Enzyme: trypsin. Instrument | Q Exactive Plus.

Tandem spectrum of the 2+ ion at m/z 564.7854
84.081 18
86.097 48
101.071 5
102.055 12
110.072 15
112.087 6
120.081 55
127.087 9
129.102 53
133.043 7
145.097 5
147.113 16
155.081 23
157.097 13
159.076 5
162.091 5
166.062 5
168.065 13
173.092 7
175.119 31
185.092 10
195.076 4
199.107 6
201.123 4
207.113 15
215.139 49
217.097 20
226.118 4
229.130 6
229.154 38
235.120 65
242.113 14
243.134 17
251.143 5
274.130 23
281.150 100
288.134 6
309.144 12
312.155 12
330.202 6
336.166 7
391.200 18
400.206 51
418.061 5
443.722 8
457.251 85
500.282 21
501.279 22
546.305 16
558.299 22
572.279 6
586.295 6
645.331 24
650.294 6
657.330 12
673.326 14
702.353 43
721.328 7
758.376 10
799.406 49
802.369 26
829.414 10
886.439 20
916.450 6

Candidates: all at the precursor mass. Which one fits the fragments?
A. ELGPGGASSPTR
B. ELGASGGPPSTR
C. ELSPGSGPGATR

Chosen: C (ELSPGSGPGATR). How many b and y ions match? 5 for A, 6 for B and 10 for C.

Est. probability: 0.99
What each peak is:
  175.12 y1
  501.28 y5
  558.30 y6
  645.33 y7
  702.35 y8
  799.41 y9
  400.21 y9²⁺
  886.44 y10
  443.72 y10²⁺
  243.13 b2
  391.20 y9-H2O²⁺
  312.16 b3-H2O
  102.06 a1
  215.14 a2
  226.12 PGA internal
  242.11 SPG internal
  86.10 immonium L/I
  112.09 immonium R-NH3